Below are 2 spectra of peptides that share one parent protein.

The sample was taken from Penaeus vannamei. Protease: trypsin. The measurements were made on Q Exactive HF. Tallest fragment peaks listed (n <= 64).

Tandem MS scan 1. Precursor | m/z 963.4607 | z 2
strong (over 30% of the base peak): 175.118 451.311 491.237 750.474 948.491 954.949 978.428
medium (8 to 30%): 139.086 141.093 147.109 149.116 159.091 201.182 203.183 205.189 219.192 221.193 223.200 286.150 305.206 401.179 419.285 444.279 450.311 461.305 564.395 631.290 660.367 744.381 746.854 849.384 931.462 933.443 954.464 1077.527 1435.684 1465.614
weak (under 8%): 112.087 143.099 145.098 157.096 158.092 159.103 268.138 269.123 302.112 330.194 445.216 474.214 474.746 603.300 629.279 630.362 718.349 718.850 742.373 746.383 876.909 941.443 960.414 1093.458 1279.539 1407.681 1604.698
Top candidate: [iTRAQ8plex]-RWWDEQTEGMQR - 0.99
Assigned peaks:
948.491,b(4)
978.428,y(8)
954.949,p-17(2+)
175.118,y(1)
491.237,y(4)
461.305,b(1)
159.091,imm(W)
1465.614,y(11)
746.854,b(9)(2+)
954.464,p-18(2+)
849.384,y(7)
286.150,y(2)-17
1435.684,b(8)
931.462,b(4)-17
1077.527,b(5)
112.087,imm(R-17)
1279.539,y(10)
302.112,int WD
960.414,y(8)-18
158.092,y(1)-17
1093.458,y(9)
1407.681,a(8)
603.300,b(6)(2+)
474.214,y(4)-17
718.850,b(8)(2+)+i
630.362,b(2)-17
718.349,b(8)(2+)

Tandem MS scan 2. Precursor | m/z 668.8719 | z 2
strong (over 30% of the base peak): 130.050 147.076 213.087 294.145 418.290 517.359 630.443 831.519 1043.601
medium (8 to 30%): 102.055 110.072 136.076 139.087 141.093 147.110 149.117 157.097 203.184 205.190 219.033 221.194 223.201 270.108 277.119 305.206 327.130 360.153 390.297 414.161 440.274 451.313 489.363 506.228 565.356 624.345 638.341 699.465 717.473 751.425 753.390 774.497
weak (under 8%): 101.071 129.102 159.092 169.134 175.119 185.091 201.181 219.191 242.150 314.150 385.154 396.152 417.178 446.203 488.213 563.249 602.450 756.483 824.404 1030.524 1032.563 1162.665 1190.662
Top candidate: [iTRAQ8plex]-LVISGGPDFQ - 0.99
Assigned peaks:
418.290,b(1)
517.359,b(2)
147.076,y(1)
130.050,y(1)-17
630.443,b(3)
1043.601,b(8)
213.087,int PD
294.145,y(2)
831.519,b(6)
270.108,int GPD
717.473,b(4)
774.497,b(5)
506.228,y(4)
277.119,y(2)-17
390.297,a(1)
489.363,a(2)
327.130,int GGPD
360.153,int PDF
699.465,b(4)-18
602.450,a(3)
488.213,y(4)-18
417.178,int GPDF
563.249,y(5)
101.071,imm(Q)
1190.662,b(9)
185.091,int PD-28
1162.665,a(9)
756.483,b(5)-18

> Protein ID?
Alpha-mannosidase (C7M84_021358, A0A3R7QZR3).

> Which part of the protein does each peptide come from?
RWWDEQTEGMQR (130-141), LVISGGPDFQ (805-814).

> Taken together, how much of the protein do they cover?
In residues: 22 of 1045, or 2%.